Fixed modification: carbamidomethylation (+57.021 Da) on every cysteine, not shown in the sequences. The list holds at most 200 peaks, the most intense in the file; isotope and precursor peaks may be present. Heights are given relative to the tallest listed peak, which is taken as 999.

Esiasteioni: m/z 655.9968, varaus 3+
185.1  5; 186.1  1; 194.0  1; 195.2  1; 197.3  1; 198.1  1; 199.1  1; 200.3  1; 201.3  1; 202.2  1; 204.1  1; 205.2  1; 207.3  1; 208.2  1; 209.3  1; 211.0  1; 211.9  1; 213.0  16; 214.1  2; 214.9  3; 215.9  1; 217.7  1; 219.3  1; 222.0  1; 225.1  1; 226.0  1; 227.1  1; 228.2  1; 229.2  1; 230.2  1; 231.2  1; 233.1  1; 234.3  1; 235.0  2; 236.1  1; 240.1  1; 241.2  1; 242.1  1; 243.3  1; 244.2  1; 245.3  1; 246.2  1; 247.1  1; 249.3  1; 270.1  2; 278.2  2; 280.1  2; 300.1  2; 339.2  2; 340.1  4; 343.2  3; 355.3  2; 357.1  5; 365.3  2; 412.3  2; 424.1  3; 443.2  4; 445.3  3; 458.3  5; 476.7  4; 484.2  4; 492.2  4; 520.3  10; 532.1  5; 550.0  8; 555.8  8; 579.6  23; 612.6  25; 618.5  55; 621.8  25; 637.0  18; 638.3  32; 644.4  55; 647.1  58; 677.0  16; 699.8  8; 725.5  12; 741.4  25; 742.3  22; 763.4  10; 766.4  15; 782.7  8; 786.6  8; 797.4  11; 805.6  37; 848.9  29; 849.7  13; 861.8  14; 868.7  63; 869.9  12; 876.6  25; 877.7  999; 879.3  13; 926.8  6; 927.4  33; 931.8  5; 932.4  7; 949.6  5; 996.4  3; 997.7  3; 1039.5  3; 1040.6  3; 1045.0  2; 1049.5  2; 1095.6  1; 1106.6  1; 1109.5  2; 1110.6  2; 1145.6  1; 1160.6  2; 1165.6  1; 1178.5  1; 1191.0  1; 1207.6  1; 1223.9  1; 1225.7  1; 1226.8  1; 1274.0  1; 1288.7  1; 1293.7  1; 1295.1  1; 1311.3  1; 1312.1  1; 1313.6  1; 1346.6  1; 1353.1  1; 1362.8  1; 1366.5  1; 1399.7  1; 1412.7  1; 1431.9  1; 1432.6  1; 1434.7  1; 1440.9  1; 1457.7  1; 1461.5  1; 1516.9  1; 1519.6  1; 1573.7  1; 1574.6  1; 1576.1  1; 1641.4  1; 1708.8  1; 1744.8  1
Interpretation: LVGSQEELASWGHEYVR[Label:13C(6)], 99%
Modified residues: a heavy SILAC label on R17
Molecular formula: C81[13C]6H130N24O28
Calculated monoisotopic mass: 1964.9688 Da
Matched intensity: 63%
Cleavages seen: 6 of 16
Organism: Homo sapiens
Order taken from the database: E6-A9, S10-R17
Labelled peaks: 741.4 (y12^2), 805.6 (y13^2 +Q), 848.9 (y14^2 +S), 877.7 (y15^2 +G), 618.5 (y16^3 +V), 927.4 (b9)

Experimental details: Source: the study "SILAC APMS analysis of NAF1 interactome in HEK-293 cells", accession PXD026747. Sample species: Homo sapiens. Affinity purification of GFP-tagged H/ACA RNP proteins (NAF1, NHP2, GAR1) from inducible HEK293 cells with SILAC labelling against control cells without the tagged protein. The aim is to map the interactome and the assembly intermediates of box H/ACA RNPs. SILAC (light/medium/heavy) GFP-Trap IP, SDS-PAGE, ten gel slices, in-gel trypsin digestion, nanoLC on LTQ Orbitrap Elite, CID in ion trap. Conditions of this sample: strain: Flp-In T-REx 293; material: cells; time: 3 h induction. Proteolytic enzyme: trypsin. The instrument in this experiment was LTQ Orbitrap Elite. The fragment scans are low resolution (about ±0.5 m/z).